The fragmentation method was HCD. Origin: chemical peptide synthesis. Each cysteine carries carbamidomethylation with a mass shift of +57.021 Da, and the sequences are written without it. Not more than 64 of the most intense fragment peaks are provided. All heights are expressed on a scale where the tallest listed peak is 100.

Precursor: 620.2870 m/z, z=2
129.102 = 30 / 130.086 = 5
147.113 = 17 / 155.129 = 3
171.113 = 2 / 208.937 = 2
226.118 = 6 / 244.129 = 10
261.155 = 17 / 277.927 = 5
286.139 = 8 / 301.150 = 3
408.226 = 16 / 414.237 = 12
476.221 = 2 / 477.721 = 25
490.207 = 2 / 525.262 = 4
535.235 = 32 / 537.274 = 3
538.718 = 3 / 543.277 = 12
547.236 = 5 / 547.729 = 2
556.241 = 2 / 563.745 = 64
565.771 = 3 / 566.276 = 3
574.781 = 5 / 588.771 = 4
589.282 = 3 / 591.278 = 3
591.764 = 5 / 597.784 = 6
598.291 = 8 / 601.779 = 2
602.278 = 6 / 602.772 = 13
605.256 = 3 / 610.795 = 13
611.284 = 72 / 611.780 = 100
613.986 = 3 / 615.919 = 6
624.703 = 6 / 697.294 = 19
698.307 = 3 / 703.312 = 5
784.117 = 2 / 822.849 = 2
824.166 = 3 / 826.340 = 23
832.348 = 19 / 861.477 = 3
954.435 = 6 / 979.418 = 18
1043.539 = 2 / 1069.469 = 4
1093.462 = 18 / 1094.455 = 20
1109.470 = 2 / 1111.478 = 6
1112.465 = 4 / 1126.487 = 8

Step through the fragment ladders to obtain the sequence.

Charge 2+ and m/z 620.2870 put the neutral mass of the precursor at 1238.559 Da.

y series, C-terminal residue first, counted from water plus a proton (19.018):
y1 147.113: +128.095 = K
y2 261.155: +114.042 = N
y3 408.226: +147.071 = F
y4 537.274: +129.048 = E
y5 697.294: +160.020 = C(+57.02)
y6 826.340: +129.046 = E
y7 954.435: +128.095 = K
y8 1069.469: +115.034 = D
y9 1126.487: +57.018 = G
Gap between the last y ion and the whole peptide (MH+): 113.08 = L/I

b ions, from the N-terminus, starting at a proton (1.007):
b2 171.113: +170.106 = a mass that would fit A + V, or G + L/I
b3 286.139: +115.026 = D
b4 414.237: +128.098 = K
b5 543.277: +129.040 = E
b6 703.312: +160.035 = C(+57.02)
b7 832.348: +129.036 = E
b8 979.418: +147.070 = F
b9 1093.462: +114.044 = N
From the final b ion to the whole peptide (MH+ minus water): 128.09 = K

Result: IGDKECEFNK, 1238.560 Da (calculated). Note that the steps do not separate L from I.

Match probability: 99%
Peak annotations: 129.102 [y1-H2O], 130.086 [y1-NH3], 147.113 [y1], 171.113 [b2], 244.129 [y2-NH3], 261.155 [y2], 286.139 [b3], 301.150 [int(GDK)], 408.226 [y3], 414.237 [b4], 477.721 [y7++], 490.207 [b8++], 525.262 [b5-H2O], 535.235 [y8++], 537.274 [y4], 538.718 [b9-NH3++], 543.277 [b5], 547.236 [b9++], 563.745 [y9++], 611.284 [precursor-H2O++], 611.780 [precursor-NH3++], 697.294 [y5], 703.312 [b6], 826.340 [y6], 832.348 [b7], 954.435 [y7], 979.418 [b8], 1069.469 [y8], 1093.462 [b9], 1109.470 [y9-NH3], 1126.487 [y9]